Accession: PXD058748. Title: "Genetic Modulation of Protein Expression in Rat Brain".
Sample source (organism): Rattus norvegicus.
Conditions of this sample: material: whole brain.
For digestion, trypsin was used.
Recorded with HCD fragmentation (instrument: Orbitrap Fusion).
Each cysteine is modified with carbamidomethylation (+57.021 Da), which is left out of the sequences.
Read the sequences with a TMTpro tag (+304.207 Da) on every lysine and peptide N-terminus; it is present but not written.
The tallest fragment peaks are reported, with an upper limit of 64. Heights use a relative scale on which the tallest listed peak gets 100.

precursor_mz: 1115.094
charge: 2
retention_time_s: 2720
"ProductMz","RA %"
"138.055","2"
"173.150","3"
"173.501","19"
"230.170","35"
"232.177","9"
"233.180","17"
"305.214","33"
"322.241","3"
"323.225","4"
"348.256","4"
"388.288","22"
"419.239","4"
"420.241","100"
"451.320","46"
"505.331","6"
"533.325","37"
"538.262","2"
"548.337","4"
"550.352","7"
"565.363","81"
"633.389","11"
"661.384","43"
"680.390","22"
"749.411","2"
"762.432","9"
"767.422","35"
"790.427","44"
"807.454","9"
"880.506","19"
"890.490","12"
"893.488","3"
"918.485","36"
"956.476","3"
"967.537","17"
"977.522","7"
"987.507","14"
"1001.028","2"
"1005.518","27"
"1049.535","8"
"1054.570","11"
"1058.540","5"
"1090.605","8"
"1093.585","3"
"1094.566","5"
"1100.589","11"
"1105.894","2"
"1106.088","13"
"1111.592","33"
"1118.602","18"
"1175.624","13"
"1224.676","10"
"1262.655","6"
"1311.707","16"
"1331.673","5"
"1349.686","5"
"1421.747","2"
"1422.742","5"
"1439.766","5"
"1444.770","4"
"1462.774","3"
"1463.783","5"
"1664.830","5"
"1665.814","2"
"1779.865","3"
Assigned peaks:
- tag ion, 305.214
- b1, 420.241
- y1, 451.320
- a2, 505.331
- b2, 533.325
- y2-NH3, 548.337
- y2, 565.363
- a3, 633.389
- b3, 661.384
- y3, 680.390
- y4-H2O, 749.411
- a4, 762.432
- y4, 767.422
- b4, 790.427
- y5, 880.506
- a5, 890.490
- b5, 918.485
- y6, 967.537
- a6, 977.522
- b6-H2O, 987.507
- b6, 1005.518
- y7, 1054.570
- a7, 1090.605
- y8-H2O, 1093.585
- y8-NH3, 1094.566
- b7-H2O, 1100.589
- precursor-H2O++, 1106.088
- y8, 1111.592
- b7, 1118.602
- b8, 1175.624
- y9, 1224.676
- b9, 1262.655
- y10, 1311.707
- b10-H2O, 1331.673
- b10, 1349.686
- y11-H2O, 1421.747
- y11-NH3, 1422.742
- y11, 1439.766
- b11-H2O, 1444.770
- b11, 1462.774
- b11 isotope, 1463.783
- b13, 1664.830
Call: DLQEQSLGSSLSDNK, firm
PTMs: only the fixed ones
Molecular formula: C81[13C]14H159N21[15N]4O35
Neutral mass: 2228.173 Da
Order not shown by the fragments: none